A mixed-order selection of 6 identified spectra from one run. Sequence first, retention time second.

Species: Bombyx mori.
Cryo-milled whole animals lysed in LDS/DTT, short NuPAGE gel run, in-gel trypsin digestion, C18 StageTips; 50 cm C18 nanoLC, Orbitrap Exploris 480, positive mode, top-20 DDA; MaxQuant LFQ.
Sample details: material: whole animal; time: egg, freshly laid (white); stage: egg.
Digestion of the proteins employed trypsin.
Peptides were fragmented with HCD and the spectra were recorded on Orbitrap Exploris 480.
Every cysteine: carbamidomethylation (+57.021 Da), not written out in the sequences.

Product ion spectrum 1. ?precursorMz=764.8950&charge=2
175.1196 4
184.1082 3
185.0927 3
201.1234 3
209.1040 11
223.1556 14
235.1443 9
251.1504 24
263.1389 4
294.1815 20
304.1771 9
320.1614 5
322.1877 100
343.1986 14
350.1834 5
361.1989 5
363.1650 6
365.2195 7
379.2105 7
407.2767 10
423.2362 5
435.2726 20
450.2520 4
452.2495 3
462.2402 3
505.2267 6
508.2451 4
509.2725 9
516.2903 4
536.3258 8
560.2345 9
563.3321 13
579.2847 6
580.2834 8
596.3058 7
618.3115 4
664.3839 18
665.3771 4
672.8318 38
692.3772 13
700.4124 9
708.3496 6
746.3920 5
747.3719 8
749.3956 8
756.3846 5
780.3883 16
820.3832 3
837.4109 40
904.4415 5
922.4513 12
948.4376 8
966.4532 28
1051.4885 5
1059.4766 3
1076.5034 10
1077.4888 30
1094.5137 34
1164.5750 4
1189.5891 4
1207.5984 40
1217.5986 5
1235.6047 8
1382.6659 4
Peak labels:
y2: 294.1815
y3: 365.2195
y4: 452.2495
y5: 509.2725
y6: 596.3058
y8: 780.3883
y9: 837.4109
y10: 966.4532
y11: 1094.5137
y12: 1207.5984
y13^2: 672.8318
y14^2: 708.3496
b3: 322.1877
b4: 435.2726
b5: 563.3321
b6: 692.3772
b7: 749.3956
b12: 1164.5750
b13: 1235.6047
b13^2: 618.3115
b14: 1382.6659
y9-NH3: 820.3832
y10-H2O: 948.4376
y11-H2O: 1076.5034
y11-NH3: 1077.4888
y12-H2O: 1189.5891
b3-H2O: 304.1771
b13-H2O: 1217.5986
a4: 407.2767
a6: 664.3839
prec-NH3^2: 756.3846
internal PS: 185.0927
internal AH: 209.1040
internal HL-CO: 223.1556
internal HL: 251.1504
internal GSAF: 363.1650
internal HLQ: 379.2105
Candidate sequences: {"LAHLQEGPSSGSAFK": "secure, 99%"}
Eluted at 53.6 min

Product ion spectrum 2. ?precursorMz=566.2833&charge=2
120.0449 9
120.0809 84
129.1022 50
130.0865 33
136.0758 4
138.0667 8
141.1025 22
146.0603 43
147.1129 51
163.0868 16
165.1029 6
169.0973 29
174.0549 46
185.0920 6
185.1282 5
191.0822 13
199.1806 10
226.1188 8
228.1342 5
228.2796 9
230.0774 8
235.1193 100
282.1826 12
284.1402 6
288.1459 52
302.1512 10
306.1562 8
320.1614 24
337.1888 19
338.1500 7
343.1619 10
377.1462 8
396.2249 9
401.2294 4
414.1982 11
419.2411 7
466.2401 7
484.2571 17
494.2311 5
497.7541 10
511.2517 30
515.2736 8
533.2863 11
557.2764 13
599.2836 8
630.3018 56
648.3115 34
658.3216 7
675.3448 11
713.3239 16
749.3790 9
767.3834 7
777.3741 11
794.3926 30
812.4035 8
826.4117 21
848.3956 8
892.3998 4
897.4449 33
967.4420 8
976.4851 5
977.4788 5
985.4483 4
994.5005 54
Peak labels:
y1: 147.1129
y2: 337.1888
y3: 484.2571
y4: 599.2836
y5: 713.3239
y6: 826.4117
y7: 897.4449
y8: 994.5005
y8^2: 497.7541
b2: 235.1193
b3: 306.1562
b4: 419.2411
b5: 533.2863
b6: 648.3115
b8: 985.4483
y1-H2O: 129.1022
y1-NH3: 130.0865
y2-NH3: 320.1614
y8-H2O: 976.4851
y8-NH3: 977.4788
b3-H2O: 288.1459
b4-H2O: 401.2294
b5-H2O: 515.2736
b6-H2O: 630.3018
b7-H2O: 777.3741
b8-H2O: 967.4420
prec-H2O^2: 557.2764
internal PA-CO: 141.1025
internal PA: 169.0973
internal AL: 185.1282
internal LN: 228.1342
internal ND: 230.0774
internal PAL: 282.1826
internal FW[+3.9949]: 338.1500
internal LND: 343.1619
internal NDF: 377.1462
internal PALN: 396.2249
internal ALND: 414.1982
internal PALND: 511.2517
internal PALNDF: 658.3216
imm(F): 120.0809
Candidate sequences: {"HPALNDFW[+3.9949]K": "probable, 90%"}
Eluted at 70.9 min

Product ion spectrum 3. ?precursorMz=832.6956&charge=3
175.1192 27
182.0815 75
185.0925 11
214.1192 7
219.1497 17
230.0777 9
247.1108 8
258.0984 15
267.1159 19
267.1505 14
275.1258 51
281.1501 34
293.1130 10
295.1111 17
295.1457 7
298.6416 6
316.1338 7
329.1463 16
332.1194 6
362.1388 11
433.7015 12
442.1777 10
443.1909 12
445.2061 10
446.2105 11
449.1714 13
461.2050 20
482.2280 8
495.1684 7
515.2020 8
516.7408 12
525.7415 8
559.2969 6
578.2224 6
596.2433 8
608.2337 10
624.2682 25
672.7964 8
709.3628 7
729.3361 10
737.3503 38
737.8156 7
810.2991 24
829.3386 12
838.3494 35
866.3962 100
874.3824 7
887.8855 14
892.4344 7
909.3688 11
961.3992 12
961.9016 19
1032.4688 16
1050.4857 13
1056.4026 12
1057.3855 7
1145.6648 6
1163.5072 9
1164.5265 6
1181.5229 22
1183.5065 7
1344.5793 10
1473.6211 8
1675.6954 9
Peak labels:
y1: 182.0815
y2: 281.1501
b2: 275.1258
b3: 461.2050
b4: 624.2682
b5: 737.3503
b6: 866.3962
b6^2: 433.7015
b7^2: 482.2280
b8: 1050.4857
b8^2: 525.7415
b9: 1181.5229
b10: 1344.5793
b10^2: 672.7964
b11: 1473.6211
b13: 1675.6954
b13^2: 838.3494
b14^2: 887.8855
b15^2: 961.3992
b3-H2O: 443.1909
b8-H2O: 1032.4688
b8-H2O^2: 516.7408
b9-H2O: 1163.5072
b13-H2O^2: 829.3386
a5: 709.3628
internal PS: 185.0925
internal VM[+15.9949]: 247.1108
internal MY-CO: 267.1159
internal FF-CO: 267.1505
internal YE: 293.1130
internal MY: 295.1111
internal FF: 295.1457
internal PSM: 316.1338
internal DVM[+15.9949]: 362.1388
internal M[+15.9949]FF: 442.1777
internal SDVM[+15.9949]: 449.1714
b15^2+i: 961.9016
Candidate sequences: {"HHWYLEPSMYESDVM[+15.9949]FFVY": "secure, 99%"}
Eluted at 111.9 min

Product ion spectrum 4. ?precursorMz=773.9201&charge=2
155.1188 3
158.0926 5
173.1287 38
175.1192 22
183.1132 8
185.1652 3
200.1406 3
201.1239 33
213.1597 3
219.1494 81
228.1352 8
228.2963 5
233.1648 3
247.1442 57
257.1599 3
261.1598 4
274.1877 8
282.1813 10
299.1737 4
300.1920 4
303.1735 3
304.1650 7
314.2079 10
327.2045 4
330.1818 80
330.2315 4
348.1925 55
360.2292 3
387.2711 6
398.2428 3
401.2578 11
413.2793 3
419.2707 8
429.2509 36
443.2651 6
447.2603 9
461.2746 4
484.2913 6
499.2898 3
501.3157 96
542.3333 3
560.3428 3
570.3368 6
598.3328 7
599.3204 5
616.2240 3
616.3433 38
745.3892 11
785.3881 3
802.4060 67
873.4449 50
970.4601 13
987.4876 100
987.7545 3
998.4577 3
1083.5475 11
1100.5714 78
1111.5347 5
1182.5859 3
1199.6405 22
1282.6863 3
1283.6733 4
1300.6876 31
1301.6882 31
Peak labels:
y1: 175.1192
y2: 274.1877
y3: 387.2711
y4: 501.3157
y5: 616.3433
y6: 745.3892
y7: 802.4060
y8: 873.4449
y9: 987.4876
y10: 1100.5714
y11: 1199.6405
y12: 1300.6876
b2: 247.1442
b3: 348.1925
b4: 447.2603
b5: 560.3428
y1-NH3: 158.0926
y2-NH3: 257.1599
y4-NH3: 484.2913
y5-NH3: 599.3204
y9-NH3: 970.4601
y10-NH3: 1083.5475
y12-H2O: 1282.6863
b3-H2O: 330.1818
b4-H2O: 429.2509
b5-H2O: 542.3333
a2: 219.1494
internal VT-CO: 173.1287
internal VT-H2O: 183.1132
internal VL-CO: 185.1652
internal LN-CO: 200.1406
internal VT: 201.1239
internal VL: 213.1597
internal LN: 228.1352
internal VTV-H2O: 282.1813
internal LNA: 299.1737
internal VTV: 300.1920
internal TVL: 314.2079
internal VLN: 327.2045
internal VLNA: 398.2428
internal VTVL: 413.2793
y12+i: 1301.6882
Candidate sequences: {"FVTVLNAGEN[+0.9840]NIVR": "probable, 90%"}
Eluted at 86.7 min

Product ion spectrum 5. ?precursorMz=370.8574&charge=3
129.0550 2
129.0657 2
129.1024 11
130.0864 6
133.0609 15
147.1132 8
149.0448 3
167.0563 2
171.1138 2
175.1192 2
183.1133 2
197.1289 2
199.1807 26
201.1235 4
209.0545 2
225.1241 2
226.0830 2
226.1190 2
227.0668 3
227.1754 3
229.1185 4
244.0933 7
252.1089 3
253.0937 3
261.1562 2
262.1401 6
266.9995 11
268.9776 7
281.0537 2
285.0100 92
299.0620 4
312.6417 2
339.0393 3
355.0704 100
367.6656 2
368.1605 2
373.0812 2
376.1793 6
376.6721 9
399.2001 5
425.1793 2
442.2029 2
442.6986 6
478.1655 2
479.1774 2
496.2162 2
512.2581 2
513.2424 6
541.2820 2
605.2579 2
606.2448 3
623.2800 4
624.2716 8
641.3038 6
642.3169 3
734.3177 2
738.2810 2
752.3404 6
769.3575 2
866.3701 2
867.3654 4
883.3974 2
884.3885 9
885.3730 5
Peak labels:
y1: 147.1132
y2: 262.1401
y3: 399.2001
y4: 513.2424
y5: 641.3038
y6: 769.3575
y7: 884.3885
y7^2: 442.6986
b2: 227.1754
y1-H2O: 129.1024
y1-NH3: 130.0864
y4-NH3: 496.2162
y5-NH3: 624.2716
y5-NH3^2: 312.6417
y6-NH3: 752.3404
y6-NH3^2: 376.6721
y7-H2O: 866.3701
y7-NH3: 867.3654
a2: 199.1807
Candidate sequences: {"LIDQQNHN[+0.9840]K": "secure, 98%"}
Eluted at 18.9 min

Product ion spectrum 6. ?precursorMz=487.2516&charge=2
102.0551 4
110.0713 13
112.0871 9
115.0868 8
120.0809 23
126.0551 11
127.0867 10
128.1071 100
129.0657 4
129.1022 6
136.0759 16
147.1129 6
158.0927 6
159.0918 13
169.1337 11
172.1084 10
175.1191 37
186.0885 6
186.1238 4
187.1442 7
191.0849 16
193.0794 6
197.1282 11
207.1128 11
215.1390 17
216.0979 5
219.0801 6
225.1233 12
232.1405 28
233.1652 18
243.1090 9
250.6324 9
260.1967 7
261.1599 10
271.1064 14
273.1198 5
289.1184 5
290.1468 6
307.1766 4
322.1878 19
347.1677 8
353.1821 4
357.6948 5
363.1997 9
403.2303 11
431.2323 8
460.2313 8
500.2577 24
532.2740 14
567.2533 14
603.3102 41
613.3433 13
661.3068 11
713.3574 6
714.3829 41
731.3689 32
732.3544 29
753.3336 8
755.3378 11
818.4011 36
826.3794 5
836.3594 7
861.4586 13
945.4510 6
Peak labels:
y1: 175.1191
y2: 290.1468
y3: 403.2303
y4: 532.2740
y5: 603.3102
y6: 731.3689
y7: 818.4011
y1-NH3: 158.0927
y2-NH3: 273.1198
y6-H2O: 713.3574
b2-H2O: 225.1233
b3-H2O: 353.1821
a1: 128.1071
a2: 215.1390
imm(E): 102.0551
imm(R-NH3): 112.0871
Candidate sequences: {"[+42.0106]-LSQAEIDR": "probable, 90%"}
Eluted at 49.3 min